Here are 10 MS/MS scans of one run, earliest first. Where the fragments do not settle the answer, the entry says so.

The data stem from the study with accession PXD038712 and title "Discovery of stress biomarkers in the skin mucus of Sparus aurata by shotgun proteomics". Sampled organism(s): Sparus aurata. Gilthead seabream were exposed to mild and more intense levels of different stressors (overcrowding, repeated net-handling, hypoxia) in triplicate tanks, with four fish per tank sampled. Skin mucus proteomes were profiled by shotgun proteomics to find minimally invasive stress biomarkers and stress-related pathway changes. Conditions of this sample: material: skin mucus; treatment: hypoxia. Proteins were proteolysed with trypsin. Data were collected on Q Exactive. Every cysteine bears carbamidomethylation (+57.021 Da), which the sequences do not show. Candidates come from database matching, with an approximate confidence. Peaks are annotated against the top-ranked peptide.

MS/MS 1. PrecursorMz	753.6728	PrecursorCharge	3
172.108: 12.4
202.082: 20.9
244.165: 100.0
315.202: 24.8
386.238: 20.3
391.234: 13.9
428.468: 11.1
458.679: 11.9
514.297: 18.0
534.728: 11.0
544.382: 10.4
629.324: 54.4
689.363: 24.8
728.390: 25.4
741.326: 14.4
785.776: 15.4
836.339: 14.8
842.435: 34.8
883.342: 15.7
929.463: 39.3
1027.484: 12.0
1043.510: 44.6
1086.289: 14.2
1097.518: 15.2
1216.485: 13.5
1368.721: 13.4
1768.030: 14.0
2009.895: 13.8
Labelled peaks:
y_2 244.165
y_3 315.202
y_4 386.238
y_5 514.297
y_6 629.324
y_7 728.390
y_8 842.435
y_9 929.463
y_11-H2O 1097.518
int. SN 202.082
Call: GRSHTGGSMDGTAN[+0.9840]SNVDQAAPK 75%; alternatively GRSHTGGSMDGTANSNVDQAAPK isolated at M+1 10%
Either deamidation, or the instrument picked a heavier isotope.

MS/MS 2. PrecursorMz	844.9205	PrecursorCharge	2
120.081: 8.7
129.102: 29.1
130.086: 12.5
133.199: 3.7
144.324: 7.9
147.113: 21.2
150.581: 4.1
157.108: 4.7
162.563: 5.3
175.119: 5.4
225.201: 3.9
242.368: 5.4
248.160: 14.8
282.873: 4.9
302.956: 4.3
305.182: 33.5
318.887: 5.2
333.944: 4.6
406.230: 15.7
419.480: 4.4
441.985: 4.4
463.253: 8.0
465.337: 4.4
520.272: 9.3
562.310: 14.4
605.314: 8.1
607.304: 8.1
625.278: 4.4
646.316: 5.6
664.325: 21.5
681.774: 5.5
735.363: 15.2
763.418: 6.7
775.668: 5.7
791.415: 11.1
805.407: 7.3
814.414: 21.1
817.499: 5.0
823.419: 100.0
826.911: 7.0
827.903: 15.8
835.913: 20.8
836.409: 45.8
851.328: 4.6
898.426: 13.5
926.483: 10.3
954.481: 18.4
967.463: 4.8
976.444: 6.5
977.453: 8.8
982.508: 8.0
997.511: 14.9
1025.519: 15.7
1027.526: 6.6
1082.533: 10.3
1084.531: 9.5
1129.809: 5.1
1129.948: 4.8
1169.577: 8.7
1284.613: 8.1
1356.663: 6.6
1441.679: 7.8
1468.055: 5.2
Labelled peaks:
y_1 147.113
y_2 248.160
y_3 305.182
y_4 406.230
y_5 463.253
y_6 520.272
y_7 607.304
y_8 664.325
y_9 735.363
y_10 898.426
y_12 1084.531
b_5 605.314
b_7 791.415
b_8 954.481
b_9 1025.519
b_10 1082.533
b_11 1169.577
b_15 1441.679
y_1-H2O 129.102
y_1-NH3 130.086
y_8-H2O 646.316
a_7 763.418
a_8 926.483
p-H2O^2 835.913
p-NH3^2 836.409
Call: RGYAR[+0.9840]SVYAGSGGTGTK 85%; alternatively R[+0.9840]GYARSVYAGSGGTGTK 5%
The fragments leave the site open.

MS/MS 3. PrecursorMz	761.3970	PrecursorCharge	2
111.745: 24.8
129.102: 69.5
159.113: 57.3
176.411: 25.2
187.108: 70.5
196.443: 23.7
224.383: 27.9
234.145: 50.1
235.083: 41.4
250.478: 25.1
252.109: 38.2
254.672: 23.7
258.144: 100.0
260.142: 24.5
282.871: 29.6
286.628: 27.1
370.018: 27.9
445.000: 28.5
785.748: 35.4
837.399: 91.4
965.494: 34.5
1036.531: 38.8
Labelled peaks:
y_2 234.145
y_7 837.399
y_8 965.494
y_9 1036.531
b_2 187.108
b_3 258.144
y_1-H2O 129.102
a_2 159.113
Call: SVAVQAKPETFESK isolated at M+1 60%; alternatively SVAVQ[+0.9840]AKPETFESK 30%
Either deamidation, or the instrument picked a heavier isotope.

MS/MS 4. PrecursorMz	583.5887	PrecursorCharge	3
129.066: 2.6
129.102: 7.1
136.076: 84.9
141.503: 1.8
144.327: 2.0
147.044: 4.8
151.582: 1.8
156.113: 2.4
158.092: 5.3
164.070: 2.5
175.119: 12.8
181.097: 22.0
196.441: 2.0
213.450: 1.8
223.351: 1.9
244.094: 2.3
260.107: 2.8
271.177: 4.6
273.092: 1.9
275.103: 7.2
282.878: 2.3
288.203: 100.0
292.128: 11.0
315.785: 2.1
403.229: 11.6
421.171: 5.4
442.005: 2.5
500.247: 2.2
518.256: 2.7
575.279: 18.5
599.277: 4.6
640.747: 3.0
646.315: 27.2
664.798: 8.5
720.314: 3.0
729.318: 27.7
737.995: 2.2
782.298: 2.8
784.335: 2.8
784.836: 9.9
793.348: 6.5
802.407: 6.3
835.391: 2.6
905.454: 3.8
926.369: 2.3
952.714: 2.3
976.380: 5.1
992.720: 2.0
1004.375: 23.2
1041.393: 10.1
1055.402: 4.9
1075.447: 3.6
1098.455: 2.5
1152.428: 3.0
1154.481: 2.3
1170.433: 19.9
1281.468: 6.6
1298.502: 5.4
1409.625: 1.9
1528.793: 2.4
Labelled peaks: none
Call: unidentified

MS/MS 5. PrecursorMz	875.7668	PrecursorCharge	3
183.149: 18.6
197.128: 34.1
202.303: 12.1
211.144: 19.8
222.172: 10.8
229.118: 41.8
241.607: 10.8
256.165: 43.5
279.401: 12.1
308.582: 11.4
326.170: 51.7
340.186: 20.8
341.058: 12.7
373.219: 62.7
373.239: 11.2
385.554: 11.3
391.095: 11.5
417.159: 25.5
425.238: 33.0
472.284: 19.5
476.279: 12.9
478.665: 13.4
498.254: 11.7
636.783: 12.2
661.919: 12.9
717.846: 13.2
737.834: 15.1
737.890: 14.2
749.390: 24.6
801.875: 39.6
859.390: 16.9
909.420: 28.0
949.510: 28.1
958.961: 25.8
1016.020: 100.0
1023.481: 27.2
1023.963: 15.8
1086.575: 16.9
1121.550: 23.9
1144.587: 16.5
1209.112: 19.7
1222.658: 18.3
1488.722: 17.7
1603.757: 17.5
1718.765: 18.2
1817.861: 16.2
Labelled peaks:
y_3 373.219
y_4 472.284
y_6 749.390
y_8 949.510
y_9 1086.575
y_14^2 801.875
y_15^2 859.390
b_3 256.165
int. VEP 326.170
int. VVEP 425.238
Call: GVVEPVEVVDN[+0.9840]GDQTHTVNYVPTR 80%; alternatively GVVEPVEVVDNGDQ[+0.9840]THTVNYVPTR 5%
The fragments leave the site open.

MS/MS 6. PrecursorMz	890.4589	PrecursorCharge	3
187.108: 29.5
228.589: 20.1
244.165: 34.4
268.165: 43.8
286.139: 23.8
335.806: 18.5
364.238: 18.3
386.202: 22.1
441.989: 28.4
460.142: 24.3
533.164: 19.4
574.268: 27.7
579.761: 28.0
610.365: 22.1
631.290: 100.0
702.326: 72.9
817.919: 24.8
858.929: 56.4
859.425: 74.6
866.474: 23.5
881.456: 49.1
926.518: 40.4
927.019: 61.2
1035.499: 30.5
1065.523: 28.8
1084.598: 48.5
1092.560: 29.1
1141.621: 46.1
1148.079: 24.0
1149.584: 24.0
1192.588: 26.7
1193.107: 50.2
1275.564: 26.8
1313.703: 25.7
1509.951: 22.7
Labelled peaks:
y_10 1084.598
y_11 1141.621
y_13 1313.703
y_18^2 926.518
y_21^2 1092.560
y_23^2 1192.588
b_2 187.108
b_11^2 579.761
y_22-H2O^2 1148.079
b_3-H2O 268.165
int. PSRVVA 610.365
y_18^2 13C 927.019
Call: VSVAEGCDPSRVVATGPGLQQALTEK 90%

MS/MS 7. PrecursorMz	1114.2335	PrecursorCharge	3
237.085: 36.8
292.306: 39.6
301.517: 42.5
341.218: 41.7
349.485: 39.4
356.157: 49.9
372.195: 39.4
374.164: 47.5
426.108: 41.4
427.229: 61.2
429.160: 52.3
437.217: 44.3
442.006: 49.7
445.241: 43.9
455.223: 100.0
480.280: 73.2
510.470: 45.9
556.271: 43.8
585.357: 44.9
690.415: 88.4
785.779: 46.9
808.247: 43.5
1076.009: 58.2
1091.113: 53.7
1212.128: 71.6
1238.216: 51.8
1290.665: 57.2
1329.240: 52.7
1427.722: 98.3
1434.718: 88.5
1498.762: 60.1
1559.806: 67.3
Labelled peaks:
y_4 480.280
y_6 690.415
y_12 1290.665
y_13 1427.722
y_14 1498.762
y_23^2 1212.128
b_5 374.164
b_5-H2O 356.157
b_6-H2O 455.223
b_7-H2O 556.271
Call: GTGGTVTDLDGDGQLDLLLAHGESAQQPISVFK isolated at M+1 60%

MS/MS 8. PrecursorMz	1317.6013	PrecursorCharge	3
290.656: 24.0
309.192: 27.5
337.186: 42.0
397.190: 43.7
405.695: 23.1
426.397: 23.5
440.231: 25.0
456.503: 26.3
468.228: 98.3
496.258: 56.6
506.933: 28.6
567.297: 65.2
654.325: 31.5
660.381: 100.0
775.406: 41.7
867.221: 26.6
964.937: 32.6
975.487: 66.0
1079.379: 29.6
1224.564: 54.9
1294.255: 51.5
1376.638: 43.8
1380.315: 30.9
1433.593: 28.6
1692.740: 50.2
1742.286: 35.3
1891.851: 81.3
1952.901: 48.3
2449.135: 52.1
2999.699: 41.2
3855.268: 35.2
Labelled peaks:
y_5 660.381
y_6 775.406
y_8 975.487
y_13 1376.638
y_19 1952.901
y_24^2 1224.564
b_4 337.186
b_5 468.228
b_6 567.297
b_7 654.325
a_4 309.192
a_5 440.231
int. PPAM 397.190
int. PPAMV 496.258
Call: APPAMVSGGAFEGSQDGPFGHGYGEGISAGADAEDWIVSR isolated at M+1 50%; alternatively APPAMVSGGAFEGSQ[+0.9840]DGPFGHGYGEGISAGADAEDWIVSR 35%
Either deamidation, or the instrument picked a heavier isotope.

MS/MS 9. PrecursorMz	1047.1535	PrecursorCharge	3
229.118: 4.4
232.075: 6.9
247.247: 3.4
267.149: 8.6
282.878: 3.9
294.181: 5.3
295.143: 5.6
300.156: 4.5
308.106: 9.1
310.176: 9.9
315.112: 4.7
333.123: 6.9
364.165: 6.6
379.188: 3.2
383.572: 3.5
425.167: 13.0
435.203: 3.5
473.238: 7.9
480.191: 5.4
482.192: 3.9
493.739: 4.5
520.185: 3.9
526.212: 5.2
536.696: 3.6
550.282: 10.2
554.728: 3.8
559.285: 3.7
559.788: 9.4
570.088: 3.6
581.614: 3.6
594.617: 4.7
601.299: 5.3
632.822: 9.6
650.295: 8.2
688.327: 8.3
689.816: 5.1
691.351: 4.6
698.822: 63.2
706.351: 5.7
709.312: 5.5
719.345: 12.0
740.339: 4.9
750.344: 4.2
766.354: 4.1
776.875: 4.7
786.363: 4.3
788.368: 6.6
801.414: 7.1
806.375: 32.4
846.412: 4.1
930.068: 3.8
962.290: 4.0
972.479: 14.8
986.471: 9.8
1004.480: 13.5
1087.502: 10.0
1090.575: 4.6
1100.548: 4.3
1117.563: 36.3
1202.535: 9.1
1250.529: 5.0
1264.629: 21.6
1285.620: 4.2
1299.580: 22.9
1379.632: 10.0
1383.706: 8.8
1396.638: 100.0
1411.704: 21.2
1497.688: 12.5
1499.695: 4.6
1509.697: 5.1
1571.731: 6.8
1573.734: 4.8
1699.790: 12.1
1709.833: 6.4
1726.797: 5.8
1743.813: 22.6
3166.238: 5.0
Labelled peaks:
y_2 310.176
y_3 473.238
y_4 601.299
y_5 688.327
y_6 801.414
y_8 972.479
y_9 1087.502
y_10 1202.535
y_11 1299.580
y_11^2 650.295
y_12 1396.638
y_12^2 698.822
y_13 1497.688
b_6 719.345
b_7 806.375
b_9 1004.480
b_10 1117.563
b_10^2 559.285
b_11 1264.629
b_11^2 632.822
b_12 1411.704
b_12^2 706.351
b_13 1571.731
b_13^2 786.363
b_15 1743.813
y_12-H2O^2 689.816
y_13-H2O^2 740.339
b_7-H2O 788.368
b_9-H2O 986.471
b_9-H2O^2 493.739
b_10-NH3 1100.548
b_10-H2O^2 550.282
b_15-NH3 1726.797
a_6 691.351
a_12 1383.706
int. CA 232.075
int. FF-CO 267.149
int. FF 295.143
int. FC 308.106
int. CAT-H2O 315.112
int. CAT 333.123
int. PPDD 425.167
int. FCAT 480.191
int. FFCA 526.212
int. PTIFFC 766.354
Call: N[+0.9840]GRYNLSPTIFFCATPPDDGNLSQYYK 60%; alternatively NGRYN[+0.9840]LSPTIFFCATPPDDGNLSQYYK 25%
The fragments leave the site open.

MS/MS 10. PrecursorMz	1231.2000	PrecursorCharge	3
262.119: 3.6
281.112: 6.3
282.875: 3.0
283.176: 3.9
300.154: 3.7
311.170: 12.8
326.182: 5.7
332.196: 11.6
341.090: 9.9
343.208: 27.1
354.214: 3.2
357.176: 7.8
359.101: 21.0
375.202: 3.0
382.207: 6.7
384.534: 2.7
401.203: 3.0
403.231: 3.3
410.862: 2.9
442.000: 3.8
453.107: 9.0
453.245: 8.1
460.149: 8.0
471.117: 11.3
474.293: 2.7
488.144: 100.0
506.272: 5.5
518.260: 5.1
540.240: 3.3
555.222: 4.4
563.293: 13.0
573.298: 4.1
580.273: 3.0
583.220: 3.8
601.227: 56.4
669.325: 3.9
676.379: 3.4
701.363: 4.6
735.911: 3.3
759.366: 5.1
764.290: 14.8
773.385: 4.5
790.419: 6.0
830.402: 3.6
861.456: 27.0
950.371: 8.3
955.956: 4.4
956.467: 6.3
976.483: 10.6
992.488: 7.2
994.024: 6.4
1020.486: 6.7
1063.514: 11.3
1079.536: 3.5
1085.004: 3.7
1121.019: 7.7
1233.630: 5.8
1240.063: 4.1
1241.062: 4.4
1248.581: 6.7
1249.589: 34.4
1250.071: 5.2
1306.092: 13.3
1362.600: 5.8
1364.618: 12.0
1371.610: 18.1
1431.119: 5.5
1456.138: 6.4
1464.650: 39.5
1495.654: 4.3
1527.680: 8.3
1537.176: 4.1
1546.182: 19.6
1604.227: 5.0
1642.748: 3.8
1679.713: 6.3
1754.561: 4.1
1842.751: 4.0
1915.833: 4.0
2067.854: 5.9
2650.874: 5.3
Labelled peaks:
y_3 343.208
y_4 506.272
y_5 563.293
y_6 676.379
y_7 790.419
y_8 861.456
y_9 976.483
y_10 1063.514
y_11 1249.589
y_12 1364.618
y_13 1527.680
y_16^2 955.956
y_17^2 1020.486
y_18^2 1085.004
y_21^2 1248.581
y_22^2 1306.092
y_23^2 1371.610
y_24^2 1464.650
y_25^2 1546.182
b_3 359.101
b_4 488.144
b_5 601.227
b_6 764.290
b_7 950.371
y_3-NH3 326.182
y_7-NH3 773.385
y_21-NH3^2 1240.063
y_23-H2O^2 1362.600
y_24-NH3^2 1456.138
y_25-H2O^2 1537.176
b_3-H2O 341.090
b_4-NH3 471.117
b_5-H2O 583.220
a_4 460.149
Call: CTN[-17.0265]ELYWMDQQAEERLNYDWSDANLGYPAR 75%